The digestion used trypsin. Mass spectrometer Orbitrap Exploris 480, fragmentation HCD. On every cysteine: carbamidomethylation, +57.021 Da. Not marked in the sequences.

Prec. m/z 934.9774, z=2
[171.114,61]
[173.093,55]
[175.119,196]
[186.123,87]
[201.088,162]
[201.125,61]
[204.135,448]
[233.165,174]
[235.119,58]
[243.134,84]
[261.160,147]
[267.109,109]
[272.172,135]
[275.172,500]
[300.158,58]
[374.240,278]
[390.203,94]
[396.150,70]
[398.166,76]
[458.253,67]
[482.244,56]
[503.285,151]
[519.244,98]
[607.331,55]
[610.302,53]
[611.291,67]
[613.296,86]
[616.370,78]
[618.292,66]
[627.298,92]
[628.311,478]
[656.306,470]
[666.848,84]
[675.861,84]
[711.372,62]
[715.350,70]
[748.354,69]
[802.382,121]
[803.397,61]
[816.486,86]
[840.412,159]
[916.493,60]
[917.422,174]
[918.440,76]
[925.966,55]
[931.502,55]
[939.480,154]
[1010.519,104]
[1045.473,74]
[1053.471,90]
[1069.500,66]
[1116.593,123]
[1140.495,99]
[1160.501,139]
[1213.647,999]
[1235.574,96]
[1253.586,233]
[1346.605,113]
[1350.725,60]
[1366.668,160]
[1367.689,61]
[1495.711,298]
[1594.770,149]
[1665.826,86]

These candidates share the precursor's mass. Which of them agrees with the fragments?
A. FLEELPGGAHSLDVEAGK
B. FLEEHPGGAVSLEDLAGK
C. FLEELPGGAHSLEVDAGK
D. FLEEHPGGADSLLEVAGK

It's D: FLEEHPGGADSLLEVAGK.

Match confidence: near certain, 99%
Peak labels: y13+ = 1213.647 | y3+ = 275.172 | a5+ = 628.311 | b5+ = 656.306 | y2+ = 204.135 | b14+ = 1495.711 | y4+ = 374.240 | b12+ = 1253.586 | a2+ = 233.165 | b13+ = 1366.668 | y5+ = 503.285 | b15+ = 1594.770 | b2+ = 261.160 | y12+ = 1116.593 | int. EH = 267.109 | b11+ = 1140.495 | b4+ = 519.244 | b12-H2O+ = 1235.574 | b3+ = 390.203 | b12++ = 627.298 | b10+ = 1053.471 | y2-H2O+ = 186.123 | b16+ = 1665.826 | y8+ = 816.486 | y14++ = 675.861 | y14-H2O++ = 666.848 | int. LE = 243.134 | y6+ = 616.370 | int. PGGAD = 398.166 | int. EEH = 396.150 | b14++ = 748.354 | b12-H2O++ = 618.292 | int. VA = 171.114 | int. SL = 201.125 | y14+ = 1350.725 | int. HP = 235.119 | int. EVA = 300.158 | y9+ = 931.502 | y13++ = 607.331 | parent-H2O++ = 925.966